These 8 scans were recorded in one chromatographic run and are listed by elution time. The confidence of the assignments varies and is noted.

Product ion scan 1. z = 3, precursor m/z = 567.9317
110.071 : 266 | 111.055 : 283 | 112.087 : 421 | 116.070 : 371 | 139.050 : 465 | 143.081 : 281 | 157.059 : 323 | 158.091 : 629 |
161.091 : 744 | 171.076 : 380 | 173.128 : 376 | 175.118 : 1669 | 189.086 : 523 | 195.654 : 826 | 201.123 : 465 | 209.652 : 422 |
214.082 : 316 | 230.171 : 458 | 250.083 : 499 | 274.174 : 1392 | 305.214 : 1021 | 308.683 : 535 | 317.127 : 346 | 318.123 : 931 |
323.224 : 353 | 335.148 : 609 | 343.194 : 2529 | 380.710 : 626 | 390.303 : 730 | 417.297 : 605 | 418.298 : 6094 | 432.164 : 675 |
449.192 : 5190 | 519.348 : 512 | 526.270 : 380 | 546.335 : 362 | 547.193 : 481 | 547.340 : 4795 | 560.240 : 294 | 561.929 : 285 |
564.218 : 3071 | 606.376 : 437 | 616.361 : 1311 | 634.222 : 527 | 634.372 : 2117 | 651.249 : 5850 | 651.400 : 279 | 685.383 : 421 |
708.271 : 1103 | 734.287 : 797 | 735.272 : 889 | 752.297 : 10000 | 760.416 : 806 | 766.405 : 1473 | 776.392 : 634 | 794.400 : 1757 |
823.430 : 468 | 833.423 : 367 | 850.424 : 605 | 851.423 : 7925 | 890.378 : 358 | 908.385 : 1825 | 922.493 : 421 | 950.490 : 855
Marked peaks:
- 752.297: y6
- 851.423: b5
- 418.298: b1
- 651.249: y5
- 449.192: y3
- 547.340: b2
- 564.218: y4
- 634.372: b3
- 908.385: y8
- 794.400: b4
- 175.118: y1
- 766.405: a4
- 616.361: b3-H2O
- 305.214: tag ion
- 318.123: y2-NH3
- 735.272: y6-NH3
- 950.490: b6
- 734.287: y6-H2O
- 161.091: int(TS-CO)
- 390.303: a1
- 432.164: y3-NH3
- 776.392: b4-H2O
- 158.091: y1-NH3
- 335.148: y2
- 634.222: y5-NH3
- 189.086: int(TS)
- 519.348: a2
- 547.193: y4-NH3
- 823.430: a5
- 201.123: int(VT)
- 606.376: a3
- 112.087: immonium R-NH3
- 922.493: a6
- 171.076: int(TS-H2O)
- 173.128: int(VT-CO)
- 890.378: y8-H2O
- 317.127: y5-H2O^2
- 561.929: p-H2O^3
Suggested sequence: [+304.2071]-LESC[+57.0215]GVTSDNC[+57.0215]R, probability 99%
PTMs: a TMTpro tag on the N-terminus, carbamidomethylation on C4 and carbamidomethylation on C11; Calculated mass: 1700.7783 Da; Precursor error: -2.9 ppm

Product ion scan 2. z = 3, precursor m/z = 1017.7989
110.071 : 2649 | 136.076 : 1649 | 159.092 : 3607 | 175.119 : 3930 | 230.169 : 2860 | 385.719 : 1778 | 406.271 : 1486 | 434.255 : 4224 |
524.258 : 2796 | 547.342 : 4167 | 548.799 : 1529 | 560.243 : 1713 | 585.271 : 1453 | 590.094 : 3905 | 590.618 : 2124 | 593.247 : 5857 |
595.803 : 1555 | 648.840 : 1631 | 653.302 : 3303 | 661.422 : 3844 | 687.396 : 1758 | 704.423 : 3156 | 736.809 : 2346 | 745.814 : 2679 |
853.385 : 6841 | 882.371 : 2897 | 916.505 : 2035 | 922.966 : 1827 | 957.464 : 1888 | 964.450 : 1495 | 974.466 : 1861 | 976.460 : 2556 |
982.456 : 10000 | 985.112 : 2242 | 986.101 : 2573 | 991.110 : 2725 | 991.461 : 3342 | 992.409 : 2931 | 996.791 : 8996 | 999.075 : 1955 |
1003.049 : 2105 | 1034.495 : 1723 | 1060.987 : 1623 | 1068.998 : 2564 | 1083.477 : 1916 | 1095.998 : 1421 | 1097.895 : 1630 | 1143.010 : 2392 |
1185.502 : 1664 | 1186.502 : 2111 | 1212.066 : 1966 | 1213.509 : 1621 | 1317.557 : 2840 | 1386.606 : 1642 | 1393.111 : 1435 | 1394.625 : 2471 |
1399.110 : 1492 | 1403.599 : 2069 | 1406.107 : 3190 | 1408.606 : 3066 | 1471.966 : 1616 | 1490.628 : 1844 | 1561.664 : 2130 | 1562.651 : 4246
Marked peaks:
- 853.385: y6
- 434.255: b1
- 547.342: b2
- 175.119: y1
- 159.092: immonium W
- 653.302: y4
- 524.258: y3
- 110.071: immonium H
- 560.243: y8^2
- 136.076: immonium Y
Suggested sequence: [+304.2071]-EIRTQYEAM[+15.9949]ASSNMHEAEEWYR, probability 50% / [+304.2071]-EIRTQYEAMASSNM[+15.9949]HEAEEWYR, probability 40%
The peaks do not settle the modification site.

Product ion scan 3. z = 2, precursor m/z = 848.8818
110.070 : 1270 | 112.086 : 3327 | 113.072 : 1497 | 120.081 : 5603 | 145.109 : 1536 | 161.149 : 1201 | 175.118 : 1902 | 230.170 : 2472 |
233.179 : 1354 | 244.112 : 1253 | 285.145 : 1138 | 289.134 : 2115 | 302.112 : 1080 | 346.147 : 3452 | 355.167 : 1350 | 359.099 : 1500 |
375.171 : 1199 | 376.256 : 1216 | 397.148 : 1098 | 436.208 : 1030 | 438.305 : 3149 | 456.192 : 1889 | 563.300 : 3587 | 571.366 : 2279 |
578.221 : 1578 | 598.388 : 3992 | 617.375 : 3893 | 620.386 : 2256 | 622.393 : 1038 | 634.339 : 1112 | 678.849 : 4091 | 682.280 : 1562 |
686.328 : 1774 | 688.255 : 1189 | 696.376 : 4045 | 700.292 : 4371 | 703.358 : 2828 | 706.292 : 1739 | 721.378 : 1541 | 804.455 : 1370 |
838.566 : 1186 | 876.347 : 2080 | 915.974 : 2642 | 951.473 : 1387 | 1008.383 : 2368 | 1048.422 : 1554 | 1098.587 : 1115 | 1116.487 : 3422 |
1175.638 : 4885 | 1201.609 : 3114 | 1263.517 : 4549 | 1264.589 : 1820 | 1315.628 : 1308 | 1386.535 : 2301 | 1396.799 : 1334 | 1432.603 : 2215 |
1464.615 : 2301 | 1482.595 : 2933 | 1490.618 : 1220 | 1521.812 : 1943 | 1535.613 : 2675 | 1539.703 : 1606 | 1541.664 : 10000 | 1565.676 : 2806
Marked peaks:
- 120.081: immonium F
- 1263.517: y10
- 700.292: y5
- 563.300: b2
- 112.086: immonium R-NH3
- 703.358: b4-H2O
- 289.134: y2-NH3
- 175.118: y1
- 682.280: y5-H2O
- 721.378: b4
- 634.339: b3
- 436.208: y3-NH3
Suggested sequence: [+304.2071]-EEASFESC[+57.0215]FMR, probability 99%
PTMs: a TMTpro tag on the N-terminus and carbamidomethylation on C8; Calculated mass: 1695.7557 Da; Precursor error: -3.9 ppm

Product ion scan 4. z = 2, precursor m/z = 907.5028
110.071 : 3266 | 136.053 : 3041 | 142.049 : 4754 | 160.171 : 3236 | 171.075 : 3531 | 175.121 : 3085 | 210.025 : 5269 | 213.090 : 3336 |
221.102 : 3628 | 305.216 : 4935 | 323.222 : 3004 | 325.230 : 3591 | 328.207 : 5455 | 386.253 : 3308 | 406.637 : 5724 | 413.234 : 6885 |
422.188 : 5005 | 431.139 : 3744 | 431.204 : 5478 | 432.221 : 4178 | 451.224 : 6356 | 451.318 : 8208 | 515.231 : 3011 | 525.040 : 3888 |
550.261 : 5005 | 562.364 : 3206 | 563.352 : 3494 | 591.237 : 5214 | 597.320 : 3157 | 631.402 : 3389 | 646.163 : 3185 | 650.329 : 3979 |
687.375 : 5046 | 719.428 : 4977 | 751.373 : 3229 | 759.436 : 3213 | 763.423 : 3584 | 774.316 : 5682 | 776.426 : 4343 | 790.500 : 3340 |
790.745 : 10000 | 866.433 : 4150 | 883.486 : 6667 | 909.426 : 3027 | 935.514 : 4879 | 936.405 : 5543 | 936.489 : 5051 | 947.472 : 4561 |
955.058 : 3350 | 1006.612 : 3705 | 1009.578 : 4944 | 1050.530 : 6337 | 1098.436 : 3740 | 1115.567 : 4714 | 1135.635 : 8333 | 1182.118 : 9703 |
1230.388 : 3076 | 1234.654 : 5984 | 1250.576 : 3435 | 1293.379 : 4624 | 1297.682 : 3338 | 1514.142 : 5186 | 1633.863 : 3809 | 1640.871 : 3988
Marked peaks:
- 451.318: y1
- 1050.530: b7
- 1234.654: b9
- 305.216: tag ion
- 650.329: b3
- 751.373: b4
Suggested sequence: [+304.2071]-SEETADLLAEK[+304.2071], probability 90%
PTMs: a TMTpro tag on the N-terminus and a TMTpro tag on K11; Calculated mass: 1812.9966 Da; Precursor error: -3.1 ppm

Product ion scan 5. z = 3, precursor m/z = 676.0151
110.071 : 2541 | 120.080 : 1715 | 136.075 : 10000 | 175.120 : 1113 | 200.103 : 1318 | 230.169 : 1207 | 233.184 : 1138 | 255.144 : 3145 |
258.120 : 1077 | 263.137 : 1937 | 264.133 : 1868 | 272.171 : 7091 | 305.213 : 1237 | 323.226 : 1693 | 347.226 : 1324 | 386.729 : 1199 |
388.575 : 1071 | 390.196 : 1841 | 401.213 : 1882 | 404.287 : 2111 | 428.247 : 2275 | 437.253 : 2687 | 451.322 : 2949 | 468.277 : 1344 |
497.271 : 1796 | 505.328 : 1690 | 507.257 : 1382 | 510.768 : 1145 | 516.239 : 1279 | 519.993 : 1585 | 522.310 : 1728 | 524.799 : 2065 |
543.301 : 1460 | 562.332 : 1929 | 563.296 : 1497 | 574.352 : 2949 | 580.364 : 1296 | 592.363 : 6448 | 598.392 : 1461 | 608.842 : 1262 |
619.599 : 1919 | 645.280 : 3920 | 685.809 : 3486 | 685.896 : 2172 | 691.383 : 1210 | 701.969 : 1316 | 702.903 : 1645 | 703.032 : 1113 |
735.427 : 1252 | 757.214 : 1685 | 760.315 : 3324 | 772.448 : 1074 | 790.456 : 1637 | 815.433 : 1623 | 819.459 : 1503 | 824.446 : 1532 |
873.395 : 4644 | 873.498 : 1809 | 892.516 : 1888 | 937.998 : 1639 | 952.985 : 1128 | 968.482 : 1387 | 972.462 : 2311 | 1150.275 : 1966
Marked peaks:
- 136.075: immonium Y
- 272.171: y2
- 592.363: b3
- 873.395: y7
- 645.280: y5
- 760.315: y6
- 255.144: y2-NH3
- 574.352: b3-H2O
- 972.462: y8
- 404.287: b1
- 263.137: int(YV)
- 401.213: y3
- 873.498: b6-H2O
- 505.328: b2
- 790.456: b5
- 516.239: y4
- 305.213: tag ion
- 175.120: y1
- 772.448: b5-H2O
Suggested sequence: [+304.2071]-VTSPTTYVLDEDEPR, probability 99%
PTMs: a TMTpro tag on the N-terminus; Calculated mass: 2025.0227 Da; Precursor error: +0.4 ppm

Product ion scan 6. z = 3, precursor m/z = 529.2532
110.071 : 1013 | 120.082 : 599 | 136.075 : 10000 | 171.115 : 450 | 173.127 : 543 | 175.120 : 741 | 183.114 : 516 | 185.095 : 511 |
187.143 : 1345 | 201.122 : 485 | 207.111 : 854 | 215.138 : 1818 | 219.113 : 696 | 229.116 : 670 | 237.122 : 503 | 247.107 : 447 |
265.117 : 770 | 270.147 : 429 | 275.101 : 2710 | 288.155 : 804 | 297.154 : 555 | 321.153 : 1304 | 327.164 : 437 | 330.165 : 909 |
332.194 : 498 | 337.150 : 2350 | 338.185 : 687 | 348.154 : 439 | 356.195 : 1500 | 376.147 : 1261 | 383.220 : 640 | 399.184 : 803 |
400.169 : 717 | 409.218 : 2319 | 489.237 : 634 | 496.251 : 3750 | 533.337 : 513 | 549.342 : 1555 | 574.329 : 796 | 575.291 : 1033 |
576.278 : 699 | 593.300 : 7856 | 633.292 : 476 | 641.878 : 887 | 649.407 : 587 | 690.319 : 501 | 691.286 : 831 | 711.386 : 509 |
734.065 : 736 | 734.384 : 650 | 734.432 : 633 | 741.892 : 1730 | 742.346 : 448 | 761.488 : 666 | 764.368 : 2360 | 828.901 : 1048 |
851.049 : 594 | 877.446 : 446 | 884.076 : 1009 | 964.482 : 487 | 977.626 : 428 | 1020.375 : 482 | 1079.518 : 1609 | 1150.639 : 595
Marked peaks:
- 136.075: immonium Y
- 593.300: y5
- 496.251: y4
- 275.101: b2-H2O
- 764.368: y7
- 409.218: y3
- 215.138: int(TL)
- 1079.518: y10
- 187.143: int(TL-CO)
- 321.153: y2-NH3
- 376.147: b3-H2O
- 575.291: y5-H2O
- 330.165: int(TLD)
- 691.286: b6-H2O
- 288.155: y5-H2O^2
- 265.117: a2
- 175.120: y1
- 576.278: y5-NH3
- 338.185: y2
- 229.116: int(LD)
- 489.237: b4-H2O
- 297.154: y5^2
- 173.127: int(SL-CO)
- 183.114: int(SL-H2O)
- 690.319: y6-NH3
- 964.482: y9
- 201.122: int(SL)
- 877.446: y8
Suggested sequence: [+42.0106]-SYTLDSLGNPSAYR, probability 99%
PTMs: acetylation on the N-terminus; Calculated mass: 1584.7420 Da; Precursor error: -2.7 ppm

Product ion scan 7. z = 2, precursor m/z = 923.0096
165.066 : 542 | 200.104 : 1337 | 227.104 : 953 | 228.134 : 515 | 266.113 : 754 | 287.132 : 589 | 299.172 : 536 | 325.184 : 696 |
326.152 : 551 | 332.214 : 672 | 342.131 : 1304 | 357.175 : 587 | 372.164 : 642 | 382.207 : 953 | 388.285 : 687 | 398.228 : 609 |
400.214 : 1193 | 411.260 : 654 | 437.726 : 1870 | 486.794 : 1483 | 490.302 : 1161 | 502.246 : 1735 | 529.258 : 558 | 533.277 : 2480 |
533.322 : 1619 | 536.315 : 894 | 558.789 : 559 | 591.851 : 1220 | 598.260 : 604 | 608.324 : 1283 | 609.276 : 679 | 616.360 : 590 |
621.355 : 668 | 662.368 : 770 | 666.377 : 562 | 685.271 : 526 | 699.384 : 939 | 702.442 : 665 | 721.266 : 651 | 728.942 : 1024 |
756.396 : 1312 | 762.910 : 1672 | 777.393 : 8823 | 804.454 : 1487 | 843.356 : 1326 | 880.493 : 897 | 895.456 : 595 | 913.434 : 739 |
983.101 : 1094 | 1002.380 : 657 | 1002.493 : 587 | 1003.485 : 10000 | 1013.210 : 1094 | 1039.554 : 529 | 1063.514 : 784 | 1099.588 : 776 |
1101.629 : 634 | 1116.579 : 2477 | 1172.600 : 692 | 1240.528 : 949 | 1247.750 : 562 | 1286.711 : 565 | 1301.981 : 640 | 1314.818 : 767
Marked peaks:
- 1003.485: b6
- 777.393: b4
- 1116.579: b7
- 533.322: b2
- 342.131: int(EDP)
- 400.214: int(VQAT)
- 662.368: b3
- 332.214: y3
- 666.377: int(PEIVVQ)
- 299.172: int(VQA)
Suggested sequence: [+304.2071]-DIEDPEIVVQATVL, probability 90%
PTMs: a TMTpro tag on the N-terminus; Calculated mass: 1844.0104 Da; Precursor error: -3.1 ppm

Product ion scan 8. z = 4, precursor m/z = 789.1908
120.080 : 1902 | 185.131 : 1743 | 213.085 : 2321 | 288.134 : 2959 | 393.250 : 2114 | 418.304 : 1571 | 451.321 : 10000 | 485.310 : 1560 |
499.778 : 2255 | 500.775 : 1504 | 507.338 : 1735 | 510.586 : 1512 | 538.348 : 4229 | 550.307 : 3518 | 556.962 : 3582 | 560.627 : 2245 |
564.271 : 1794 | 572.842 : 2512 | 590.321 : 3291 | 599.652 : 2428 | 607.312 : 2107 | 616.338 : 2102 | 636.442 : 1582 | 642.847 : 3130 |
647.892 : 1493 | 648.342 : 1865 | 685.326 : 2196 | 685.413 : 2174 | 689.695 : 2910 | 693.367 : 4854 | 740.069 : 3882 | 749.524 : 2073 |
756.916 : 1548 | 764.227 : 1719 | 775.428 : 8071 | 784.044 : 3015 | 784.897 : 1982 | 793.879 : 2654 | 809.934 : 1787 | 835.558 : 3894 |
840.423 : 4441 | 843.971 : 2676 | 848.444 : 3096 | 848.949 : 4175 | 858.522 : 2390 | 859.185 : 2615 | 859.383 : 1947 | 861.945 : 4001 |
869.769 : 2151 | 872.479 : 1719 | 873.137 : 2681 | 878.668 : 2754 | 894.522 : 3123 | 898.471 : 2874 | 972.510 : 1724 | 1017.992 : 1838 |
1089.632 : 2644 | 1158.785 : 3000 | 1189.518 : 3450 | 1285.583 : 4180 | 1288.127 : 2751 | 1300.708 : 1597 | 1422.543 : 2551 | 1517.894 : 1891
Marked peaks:
- 451.321: y1
- 693.367: b11^2
- 840.423: b14-NH3^2
- 538.348: y2
- 848.949: b14^2
- 642.847: b10^2
- 898.471: b15^2
- 499.778: b7^2
- 685.413: y3
- 120.080: immonium F
Suggested sequence: [+304.2071]-GIHSAIDASQTPDVVFASILAAFSK[+304.2071], probability 90%
PTMs: a TMTpro tag on the N-terminus and a TMTpro tag on K25; Calculated mass: 3152.7367 Da; Precursor error: -0.8 ppm

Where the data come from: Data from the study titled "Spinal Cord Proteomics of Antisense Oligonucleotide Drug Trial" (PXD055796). The sample originates from Homo sapiens. Conditions of this sample: run type: fraction series; material: spinal cord tissue; extract: high-pH reversed-phase peptide fraction; fraction: 49. Protein cleavage by trypsin. Instrument = Orbitrap Astral; fragmentation = HCD.